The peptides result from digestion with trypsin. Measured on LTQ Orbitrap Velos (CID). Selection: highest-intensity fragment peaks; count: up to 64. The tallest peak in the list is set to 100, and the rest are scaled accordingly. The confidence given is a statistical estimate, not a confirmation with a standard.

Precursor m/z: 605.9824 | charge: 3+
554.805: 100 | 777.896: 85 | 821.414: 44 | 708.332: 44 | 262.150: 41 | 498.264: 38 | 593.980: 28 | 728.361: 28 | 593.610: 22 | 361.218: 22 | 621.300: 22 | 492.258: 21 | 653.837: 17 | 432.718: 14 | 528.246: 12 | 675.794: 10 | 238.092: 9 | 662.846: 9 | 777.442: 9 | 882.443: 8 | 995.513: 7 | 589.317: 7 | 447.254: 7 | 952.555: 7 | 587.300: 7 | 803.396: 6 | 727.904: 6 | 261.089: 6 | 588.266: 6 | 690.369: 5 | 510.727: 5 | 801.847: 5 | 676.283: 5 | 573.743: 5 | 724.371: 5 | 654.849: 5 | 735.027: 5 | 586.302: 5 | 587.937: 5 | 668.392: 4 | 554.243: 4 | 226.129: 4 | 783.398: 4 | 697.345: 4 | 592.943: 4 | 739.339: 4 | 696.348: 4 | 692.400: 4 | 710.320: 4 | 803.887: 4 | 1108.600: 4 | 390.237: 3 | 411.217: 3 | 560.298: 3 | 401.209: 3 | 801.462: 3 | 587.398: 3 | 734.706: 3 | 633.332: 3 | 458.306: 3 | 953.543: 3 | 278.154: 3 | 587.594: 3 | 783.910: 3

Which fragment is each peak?
262.150 [y2], 361.218 [y3], 492.258 [y4], 621.300 [y5], 708.332 [y6], 821.414 [y7], 411.217 [y7²⁺], 528.246 [b5], 724.371 [b7], 882.443 [b9], 995.513 [b10], 1108.600 [b11], 803.396 [y7-H2O]

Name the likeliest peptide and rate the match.
PEVMAPVSALLSEMVSR
Match probability: 99%

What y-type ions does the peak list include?
y2, y3, y4, y5, y6 and y7.